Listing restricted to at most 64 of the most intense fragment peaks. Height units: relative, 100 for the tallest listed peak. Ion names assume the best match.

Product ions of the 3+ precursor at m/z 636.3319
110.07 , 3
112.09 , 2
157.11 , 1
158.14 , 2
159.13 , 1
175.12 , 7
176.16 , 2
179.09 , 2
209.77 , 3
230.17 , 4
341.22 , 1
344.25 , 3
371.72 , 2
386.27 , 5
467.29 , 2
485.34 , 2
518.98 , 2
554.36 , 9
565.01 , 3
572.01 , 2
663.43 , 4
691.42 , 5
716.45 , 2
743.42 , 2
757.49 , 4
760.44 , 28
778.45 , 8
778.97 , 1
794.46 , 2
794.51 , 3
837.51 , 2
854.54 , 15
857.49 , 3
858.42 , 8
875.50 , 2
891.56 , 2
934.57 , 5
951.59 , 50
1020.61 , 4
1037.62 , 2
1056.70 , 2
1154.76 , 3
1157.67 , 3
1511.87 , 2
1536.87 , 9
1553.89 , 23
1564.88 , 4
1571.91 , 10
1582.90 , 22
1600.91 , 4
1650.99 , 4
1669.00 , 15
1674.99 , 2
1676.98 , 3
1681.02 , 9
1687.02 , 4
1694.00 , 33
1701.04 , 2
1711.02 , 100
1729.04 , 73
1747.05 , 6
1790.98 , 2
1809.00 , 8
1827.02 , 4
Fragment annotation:
  175.12 y1 +R
  757.49 y4 +PK(tmt)Q
  854.54 y5 +P
  951.59 y6 +P
  386.27 b1 +(tmt)-R
  485.34 b2 +V
  157.11 y1-H2O
  837.51 y5-NH3
  934.57 y6-NH3
  1020.61 y7-H3PO4
  1157.67 y8-H3PO4
  554.36 b3-H3PO4
  691.42 b4-H3PO4
  858.42 b5-H3PO4
  110.07 imm H
  112.09 imm R-NH3
  230.17 whole tag
Potential peptides:
- (tmt)-RVS(ph)HS(ph)PPPK(tmt)QR (99%)
Mods: a TMT 6/10/11-plex tag on the N-terminus, phosphorylation on S3, phosphorylation on S5 and a TMT 6/10/11-plex tag on K9
Calculated mass: 1905.9745 Da
Matched intensity: 23%
Source protein: Serine/arginine repetitive matrix protein 1 (SRRM1, Q8IYB3)
Residues: 634-644
Measured neutral mass: 1905.974 Da
Residues whose order the peaks leave open: S3-S5, P8-Q10

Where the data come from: Species of origin: Homo sapiens. Sample conditions: strain: SPC2 induced pluripotent stem cell line; material: iPSC-derived alveolar epithelial type 2 cells; time: day 113 of differentiation; medium: CK+DCI medium, 3D Matrigel alveolospheres. Peptides were produced with trypsin as the protease. Spectra were acquired on Q Exactive HF-X. Where isotope peaks gave a fragment's charge, it was converted to its singly charged m/z.